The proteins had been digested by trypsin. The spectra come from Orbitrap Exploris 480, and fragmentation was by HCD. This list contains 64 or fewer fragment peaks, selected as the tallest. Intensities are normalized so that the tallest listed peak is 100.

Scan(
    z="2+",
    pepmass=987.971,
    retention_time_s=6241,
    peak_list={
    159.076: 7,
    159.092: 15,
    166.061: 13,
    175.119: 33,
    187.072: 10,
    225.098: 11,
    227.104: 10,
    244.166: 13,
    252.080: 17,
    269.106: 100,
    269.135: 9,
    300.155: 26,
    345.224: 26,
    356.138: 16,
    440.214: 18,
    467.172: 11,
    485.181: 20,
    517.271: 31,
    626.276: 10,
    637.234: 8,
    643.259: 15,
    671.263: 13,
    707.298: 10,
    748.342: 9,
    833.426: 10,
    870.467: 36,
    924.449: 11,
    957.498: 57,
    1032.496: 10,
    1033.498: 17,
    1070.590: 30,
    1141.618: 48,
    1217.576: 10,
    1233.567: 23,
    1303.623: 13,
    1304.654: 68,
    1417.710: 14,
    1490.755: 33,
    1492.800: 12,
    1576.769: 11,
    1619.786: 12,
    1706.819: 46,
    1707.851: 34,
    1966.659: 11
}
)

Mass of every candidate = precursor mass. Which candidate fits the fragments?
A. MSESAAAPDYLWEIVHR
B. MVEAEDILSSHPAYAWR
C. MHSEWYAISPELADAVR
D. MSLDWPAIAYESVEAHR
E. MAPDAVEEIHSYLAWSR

Option C. b and y ions with a match: 1 for A, 1 for B, 11 for C, 1 for D and 1 for E.

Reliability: very strong
Identified fragments:
ion	m/z
y1	175.119
y3	345.224
y8	870.467
y9	957.498
y10	1070.590
y11	1141.618
y13	1490.755
b2	269.106
b3	356.138
b4	485.181
b5	671.263
b4-H2O	467.172
AD-CO internal	159.076
AD internal	187.072
HS internal	225.098
PE internal	227.104
LAD internal	300.155
immonium W	159.092